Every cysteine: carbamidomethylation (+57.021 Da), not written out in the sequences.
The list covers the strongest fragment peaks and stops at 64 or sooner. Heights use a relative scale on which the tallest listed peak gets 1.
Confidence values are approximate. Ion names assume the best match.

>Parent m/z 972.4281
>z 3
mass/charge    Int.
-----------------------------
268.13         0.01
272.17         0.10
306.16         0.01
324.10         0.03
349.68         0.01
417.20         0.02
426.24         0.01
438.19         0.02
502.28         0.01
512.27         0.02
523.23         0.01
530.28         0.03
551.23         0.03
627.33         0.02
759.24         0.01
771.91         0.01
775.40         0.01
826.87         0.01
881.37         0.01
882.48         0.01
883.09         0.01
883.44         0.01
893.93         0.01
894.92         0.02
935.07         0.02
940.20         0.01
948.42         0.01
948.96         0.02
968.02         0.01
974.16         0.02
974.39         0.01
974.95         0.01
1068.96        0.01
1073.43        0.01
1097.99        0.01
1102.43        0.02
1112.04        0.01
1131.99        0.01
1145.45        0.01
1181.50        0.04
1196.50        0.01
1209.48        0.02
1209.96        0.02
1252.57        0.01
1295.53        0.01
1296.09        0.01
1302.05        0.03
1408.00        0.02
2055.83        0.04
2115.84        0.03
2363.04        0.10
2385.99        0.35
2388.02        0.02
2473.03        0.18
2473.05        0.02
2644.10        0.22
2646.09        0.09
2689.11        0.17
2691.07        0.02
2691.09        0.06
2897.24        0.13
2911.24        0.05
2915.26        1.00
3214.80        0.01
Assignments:
272.17,y2
2385.99,y19
2473.03,y20
2689.11,y22
530.28,b5
627.33,b6
2644.10,b22
512.27,b5-H2O
2915.26,parent
417.20,internal LSES
Suggested sequence: LLSESPFSCDELTESDNKRCCDPR
Reliability: toss-up

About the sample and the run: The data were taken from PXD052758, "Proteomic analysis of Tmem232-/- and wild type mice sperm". Sample from Mus musculus. The sample: material: sperm from caudal epididymis; time: 8 weeks old; multiplexed genotypes: Tmem232 knockout and wild type. Digestion protease: trypsin. Instrument used: timsTOF Pro. Multiply charged fragments may be listed at their singly charged m/z, since the data were charge-deconvoluted.